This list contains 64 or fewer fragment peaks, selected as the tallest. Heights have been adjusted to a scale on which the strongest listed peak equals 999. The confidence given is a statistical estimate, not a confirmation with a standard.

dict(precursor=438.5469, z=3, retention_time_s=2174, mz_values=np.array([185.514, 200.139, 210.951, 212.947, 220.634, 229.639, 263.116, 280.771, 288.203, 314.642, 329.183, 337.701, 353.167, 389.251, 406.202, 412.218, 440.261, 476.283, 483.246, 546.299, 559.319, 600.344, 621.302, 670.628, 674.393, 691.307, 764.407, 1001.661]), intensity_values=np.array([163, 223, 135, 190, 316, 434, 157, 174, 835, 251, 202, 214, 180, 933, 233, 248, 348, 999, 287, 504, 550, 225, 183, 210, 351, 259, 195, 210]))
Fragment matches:
y(2) 288.203
y(3) 389.251
y(4) 476.283
b(2) 200.139
b(3) 329.183
b(6) 691.307
y(4)-H2O 2+ 229.639
y(5)-CH4SO 559.319
b(4)-CH4SO 412.218
What it could be:
- KAEM(ox)TNM(ox)STLR | 90%
PTMs: oxidation on M4 and oxidation on M7 | Error: +5.6 ppm | Explained intensity: 51% | Organism: Chlorobaculum tepidum | Order not fixed by the main ion series: K1-A2, M4-N6, L10-R11

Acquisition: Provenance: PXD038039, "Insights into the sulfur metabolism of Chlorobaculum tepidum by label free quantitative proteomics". Species of origin: Chlorobaculum tepidum TLS. The sample: material: whole cell lysate; time: 20 hours post incubation. Enzymatic digestion was performed using trypsin. Acquired with HCD fragmentation.